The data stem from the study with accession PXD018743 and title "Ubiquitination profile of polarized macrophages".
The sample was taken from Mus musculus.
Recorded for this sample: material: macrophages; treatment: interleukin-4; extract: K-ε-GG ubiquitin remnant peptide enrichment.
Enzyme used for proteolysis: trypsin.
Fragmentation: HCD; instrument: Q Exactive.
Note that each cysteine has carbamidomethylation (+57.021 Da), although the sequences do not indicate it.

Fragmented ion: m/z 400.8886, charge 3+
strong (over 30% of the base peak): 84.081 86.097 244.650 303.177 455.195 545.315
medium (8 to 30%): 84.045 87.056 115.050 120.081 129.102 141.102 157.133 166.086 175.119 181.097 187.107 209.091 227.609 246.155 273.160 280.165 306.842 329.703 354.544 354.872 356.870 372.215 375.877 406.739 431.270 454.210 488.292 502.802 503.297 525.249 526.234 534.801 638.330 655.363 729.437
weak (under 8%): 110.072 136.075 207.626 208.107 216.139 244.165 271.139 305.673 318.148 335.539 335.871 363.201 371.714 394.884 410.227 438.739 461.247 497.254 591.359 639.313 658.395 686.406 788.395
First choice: QPVM(ox)AIK(gg)GAR
Estimated probability: 99%
Next best: none close
Modifications: oxidation on M4 and a diglycine remnant of ubiquitin on K7
Elemental formula: C50H89N17O15S
Precursor error: -0.4 ppm
Cleavages seen: 7 of 9
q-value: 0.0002
Protein: Replication protein A 70 kDa DNA-binding subunit (Rpa1, Q8VEE4)
Location: 382-391
Organism: Mus musculus
Fragment annotation: y1 at 175.119, y2 at 246.155, y3 at 303.177, y4 at 545.315, y4++ at 273.160, y5 at 658.395, y5++ at 329.703, y6 at 729.437, y7++ at 438.739, y7-CH4SO++ at 406.739, b2-H2O at 208.107, b2-NH3 at 209.091, b4-H2O at 454.210, b4-NH3 at 455.195, b5-H2O at 525.249, b5-NH3 at 526.234, b6-H2O at 638.330, b6-NH3 at 639.313, prec-H2O+++ at 394.884, internal VM(ox)A at 318.148, Q-NH3 immonium at 84.045, L/I immonium at 86.097